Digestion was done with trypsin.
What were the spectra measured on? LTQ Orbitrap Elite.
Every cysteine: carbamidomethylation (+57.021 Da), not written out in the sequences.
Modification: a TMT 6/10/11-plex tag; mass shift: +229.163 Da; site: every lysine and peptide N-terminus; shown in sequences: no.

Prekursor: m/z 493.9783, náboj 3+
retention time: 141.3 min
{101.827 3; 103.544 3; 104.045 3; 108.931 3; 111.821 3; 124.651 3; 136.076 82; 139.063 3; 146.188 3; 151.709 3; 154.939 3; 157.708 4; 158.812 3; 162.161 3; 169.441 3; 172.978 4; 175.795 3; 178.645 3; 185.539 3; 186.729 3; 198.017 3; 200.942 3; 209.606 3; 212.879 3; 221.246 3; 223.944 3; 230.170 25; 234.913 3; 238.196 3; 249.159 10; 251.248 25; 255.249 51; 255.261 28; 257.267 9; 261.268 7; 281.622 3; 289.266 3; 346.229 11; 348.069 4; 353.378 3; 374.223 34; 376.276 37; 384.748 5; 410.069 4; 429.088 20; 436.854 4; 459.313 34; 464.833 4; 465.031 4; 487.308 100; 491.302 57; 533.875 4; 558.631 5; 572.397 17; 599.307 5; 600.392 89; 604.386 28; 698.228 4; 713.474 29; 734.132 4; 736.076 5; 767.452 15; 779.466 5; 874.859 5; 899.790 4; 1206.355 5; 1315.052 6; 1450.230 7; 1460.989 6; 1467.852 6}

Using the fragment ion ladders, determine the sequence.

With a charge of 3+, the precursor at m/z 493.9783 amounts to 1478.913 Da as a neutral molecule.

Here is the y series, read from the C-terminus and starting from water plus a proton (19.018):
y1 376.276: +357.258 = K(+229.16)
y2 491.302: +115.026 = D
y3 604.386: +113.084 = L/I
y4 767.452: +163.066 = Y
Remaining mass between the last y ion and MH+: 712.47 = a gap that this step does not resolve

Start at 1.007 (a proton) and follow the b series from the N-terminus:
b2 374.223: +373.216 = a mass that would fit G + S, after taking off the terminal +229.16
b3 487.308: +113.085 = L/I
b4 600.392: +113.084 = L/I
b5 713.474: +113.082 = L/I

These steps get as far as [373.216 Da]LLLYLDK, leaving the gaps open. Leu and Ile weigh the same, so both are written L.

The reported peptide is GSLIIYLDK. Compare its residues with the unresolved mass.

Gap 373.216 -> [TMT6plex]-GS (373.216)
The whole peptide comes to 1478.911 Da, against 1478.913 measured.

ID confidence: confident
Peaks accounted for: 136.076 -> Y immonium; 230.170 -> cleaved tag; 346.229 -> a2; 374.223 -> b2; 376.276 -> y1; 459.313 -> a3; 487.308 -> b3; 491.302 -> y2; 572.397 -> a4; 600.392 -> b4; 604.386 -> y3; 713.474 -> b5; 767.452 -> y4